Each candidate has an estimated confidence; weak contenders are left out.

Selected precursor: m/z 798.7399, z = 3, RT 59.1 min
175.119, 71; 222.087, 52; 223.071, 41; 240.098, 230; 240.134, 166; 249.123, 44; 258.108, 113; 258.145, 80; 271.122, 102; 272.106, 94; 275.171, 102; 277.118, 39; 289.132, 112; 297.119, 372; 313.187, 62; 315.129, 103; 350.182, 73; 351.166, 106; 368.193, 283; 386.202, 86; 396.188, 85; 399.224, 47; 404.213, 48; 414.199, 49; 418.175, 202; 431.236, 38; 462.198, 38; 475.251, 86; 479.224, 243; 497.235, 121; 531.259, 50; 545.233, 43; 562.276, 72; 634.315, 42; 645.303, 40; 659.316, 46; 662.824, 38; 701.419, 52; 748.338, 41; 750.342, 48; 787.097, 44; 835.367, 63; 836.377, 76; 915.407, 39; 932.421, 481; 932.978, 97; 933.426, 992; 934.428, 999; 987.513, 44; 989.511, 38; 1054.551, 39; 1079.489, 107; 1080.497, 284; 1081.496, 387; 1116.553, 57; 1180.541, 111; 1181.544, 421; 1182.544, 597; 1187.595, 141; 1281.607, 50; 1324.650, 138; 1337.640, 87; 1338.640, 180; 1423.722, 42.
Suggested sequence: C(cam)KEIGAIAQVHAENGDLIAEGAK
Match probability: 99%
PTMs: carbamidomethylation on C1
Molecular formula: C101H168N30O35S
Calculated mass: 2393.2009 Da
Error: -1.3 ppm
Backbone bonds with an ion: 13 of 22
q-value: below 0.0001
Neutral mass: 2393.198 Da
Matched peaks: y_3-NH3 = 258.145, b_2-H2O = 271.122, b_2-NH3 = 272.106, y_3 = 275.171, b_2 = 289.132, y_4-H2O = 386.202, y_4 = 404.213, b_3 = 418.175, y_5 = 475.251, b_4 = 531.259, b_6 = 659.316, y_13^2 = 662.824, y_7 = 701.419, y_10 = 987.513, y_11 = 1116.553, y_12 = 1187.595, y_13 = 1324.650, y_14 = 1423.722

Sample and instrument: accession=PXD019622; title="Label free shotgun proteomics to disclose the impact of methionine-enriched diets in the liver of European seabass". The sample is from Dicentrarchus labrax. Sample details: material: liver; time: 85 days of feeding. Proteolytic enzyme: trypsin. The spectra were recorded on Q Exactive.